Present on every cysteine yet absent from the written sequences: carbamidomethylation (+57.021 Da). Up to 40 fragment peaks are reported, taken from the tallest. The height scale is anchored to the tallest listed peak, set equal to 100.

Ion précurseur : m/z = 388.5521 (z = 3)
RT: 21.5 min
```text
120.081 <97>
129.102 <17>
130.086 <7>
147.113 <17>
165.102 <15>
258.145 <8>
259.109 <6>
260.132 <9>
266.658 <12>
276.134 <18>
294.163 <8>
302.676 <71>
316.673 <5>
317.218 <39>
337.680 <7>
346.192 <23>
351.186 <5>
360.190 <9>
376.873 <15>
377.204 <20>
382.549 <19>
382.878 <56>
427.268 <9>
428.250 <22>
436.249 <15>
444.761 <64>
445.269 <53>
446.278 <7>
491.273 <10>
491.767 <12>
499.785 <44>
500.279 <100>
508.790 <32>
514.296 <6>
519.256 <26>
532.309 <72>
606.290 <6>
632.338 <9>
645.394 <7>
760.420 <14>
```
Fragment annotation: 120.081 = imm(F), 129.102 = y1-H2O, 130.086 = y1-NH3, 147.113 = y1, 258.145 = y5-NH3++, 259.109 = b2-NH3, 260.132 = b4++, 266.658 = y5++, 276.134 = b2, 316.673 = b5++, 317.218 = y3, 351.186 = b6-H2O++, 360.190 = b6++, 382.549 = prec-H2O+++, 382.878 = prec-NH3+++, 427.268 = y4-H2O, 428.250 = y4-NH3, 436.249 = y8-NH3++, 444.761 = y8++, 499.785 = y9-H2O++, 500.279 = y9-NH3++, 508.790 = y9++, 514.296 = y5-H2O, 519.256 = b4, 532.309 = y5, 632.338 = b5, 645.394 = y6, 760.420 = y7
Plausible peptides:
#1 FQKDISQGLK 0.99
Mods: none; Chemical formula: C52H86N14O16; Calculated mass: 1162.6346 Da; Backbone bonds with an ion: 8 of 9; Precursor neutral mass: 1162.634 Da; Order not fixed by the main ion series: G8-L9

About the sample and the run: Conditions of this sample: run type: standard. The technique used to fragment the peptides was HCD. The peptides are synthetic standards.